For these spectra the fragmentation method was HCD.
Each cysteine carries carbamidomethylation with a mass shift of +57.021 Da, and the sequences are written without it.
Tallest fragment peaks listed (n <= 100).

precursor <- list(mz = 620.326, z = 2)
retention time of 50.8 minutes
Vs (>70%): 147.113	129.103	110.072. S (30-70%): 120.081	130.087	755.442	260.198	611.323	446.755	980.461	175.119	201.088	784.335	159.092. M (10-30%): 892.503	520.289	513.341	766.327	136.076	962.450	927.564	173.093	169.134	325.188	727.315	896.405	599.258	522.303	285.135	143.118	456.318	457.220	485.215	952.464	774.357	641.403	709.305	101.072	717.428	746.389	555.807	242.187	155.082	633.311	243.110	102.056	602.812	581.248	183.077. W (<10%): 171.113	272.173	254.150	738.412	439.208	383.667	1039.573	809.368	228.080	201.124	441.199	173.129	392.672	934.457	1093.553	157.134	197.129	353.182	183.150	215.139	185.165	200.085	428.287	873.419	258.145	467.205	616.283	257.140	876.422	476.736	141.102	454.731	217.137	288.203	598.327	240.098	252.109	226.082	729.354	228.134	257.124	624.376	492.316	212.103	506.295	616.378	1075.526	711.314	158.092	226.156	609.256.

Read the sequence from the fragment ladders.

The neutral mass of the precursor (m/z 620.326, 2+) is 1238.637 Da.

y series (read from the C-terminus; start 19.018, water plus a proton):
y1 147.113: +128.095 = K
y2 260.198: +113.085 = L/I
y4 456.318: +196.120 = perhaps P + V (order unknown)
y5 513.341: +57.023 = G
y6 641.403: +128.062 = Q
y7 755.442: +114.039 = N
y8 892.503: +137.061 = H
y9 1039.573: +147.070 = F
Subtracting the last y ion from MH+: 200.07 = perhaps A + E (order unknown)

Reading the b ions from the N-terminus, with a proton (1.007) as the start:
b2 201.088: +200.081 = perhaps A + E (order unknown)
b4 485.215: +284.127 = perhaps F + H (order unknown)
b5 599.258: +114.043 = N
b6 727.315: +128.057 = Q
b7 784.335: +57.020 = G
b9 980.461: +196.126 = perhaps P + V (order unknown)
b10 1093.553: +113.092 = L/I
What is left from the last b ion to MH+ less water: 128.08 = K

These steps get as far as [200.081 Da]FHNQG[196.126 Da]LK, leaving the gaps open. L stands for leucine or isoleucine, which have the same mass.

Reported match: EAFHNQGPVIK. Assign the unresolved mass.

EA weighs 200.080, for the gap of 200.081.
PV weighs 196.121, for the gap of 196.126.
Peptide mass: 1238.641 Da (calculated).

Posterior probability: 99%
Ion assignments:
imm Q 101.072
a1+ 102.056
imm H 110.072
imm F 120.081
y1-H2O+ 129.103
y1-NH3+ 130.087
y1+ 147.113
int(GP) 155.082
int(PV-CO) 169.134
a2+ 173.093
b2-H2O+ 183.077
int(PV) 197.129
b2+ 201.088
y2-H2O+ 242.187
int(NQ) 243.110
int(HN) 252.109
int(GPV) 254.150
int(FH-CO) 257.140
y2+ 260.198
int(FH) 285.135
b7-H2O++ 383.667
b7++ 392.672
b8++ 441.199
y8++ 446.755
y4+ 456.318
a4+ 457.220
b4-H2O+ 467.205
b4+ 485.215
y5+ 513.341
y9++ 520.289
y10++ 555.807
b5-H2O+ 581.248
b5+ 599.258
parent-H2O++ 611.323
y6-NH3+ 624.376
y6+ 641.403
b6-H2O+ 709.305
b6+ 727.315
y7-NH3+ 738.412
y7+ 755.442
b7-H2O+ 766.327
b7+ 784.335
y8+ 892.503
a9+ 952.464
b9-H2O+ 962.450
b9+ 980.461
y9+ 1039.573
b10-H2O+ 1075.526
b10+ 1093.553